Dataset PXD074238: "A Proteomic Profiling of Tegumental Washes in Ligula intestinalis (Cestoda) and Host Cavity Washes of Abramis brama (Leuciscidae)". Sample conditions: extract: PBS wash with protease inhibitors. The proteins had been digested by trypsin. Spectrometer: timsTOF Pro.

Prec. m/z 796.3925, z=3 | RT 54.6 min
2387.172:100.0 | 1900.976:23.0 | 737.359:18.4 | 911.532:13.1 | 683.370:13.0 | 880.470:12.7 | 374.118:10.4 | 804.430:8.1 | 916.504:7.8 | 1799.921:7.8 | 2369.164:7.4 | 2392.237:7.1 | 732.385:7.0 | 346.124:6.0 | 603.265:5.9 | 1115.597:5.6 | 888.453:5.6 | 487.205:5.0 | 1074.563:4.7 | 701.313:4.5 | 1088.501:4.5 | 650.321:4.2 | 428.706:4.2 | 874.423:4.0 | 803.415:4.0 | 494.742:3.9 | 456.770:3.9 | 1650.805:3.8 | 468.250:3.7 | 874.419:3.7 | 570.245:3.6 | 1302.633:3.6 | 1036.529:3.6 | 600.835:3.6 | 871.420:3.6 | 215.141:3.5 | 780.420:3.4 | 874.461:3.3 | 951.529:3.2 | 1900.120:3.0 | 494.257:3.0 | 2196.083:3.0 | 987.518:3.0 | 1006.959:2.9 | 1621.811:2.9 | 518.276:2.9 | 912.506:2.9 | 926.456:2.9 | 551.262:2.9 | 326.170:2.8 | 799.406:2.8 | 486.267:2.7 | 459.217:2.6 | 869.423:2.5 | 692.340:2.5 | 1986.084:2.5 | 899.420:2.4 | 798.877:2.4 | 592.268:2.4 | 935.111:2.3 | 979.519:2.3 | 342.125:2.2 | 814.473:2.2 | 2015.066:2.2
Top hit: [Formyl]-TDEITEDKDVLILHSVNFDR - very low, 35%
Observed mass: 2386.156 Da
Peaks accounted for:
- a3+, 346.12
- b3+, 374.12
- y7-H2O++, 428.71
- b4+, 487.21
- y8++, 494.26
- y4+, 551.26
- b5-H2O+, 570.25
- y5+, 650.32
- b12-NH3++, 692.34
- y6+, 737.36
- b15++, 869.42
- y7+, 874.42
- y8+, 987.52
- b14+, 1650.81
- y15+, 1799.92
- y16+, 1900.98
- precursor+, 2387.17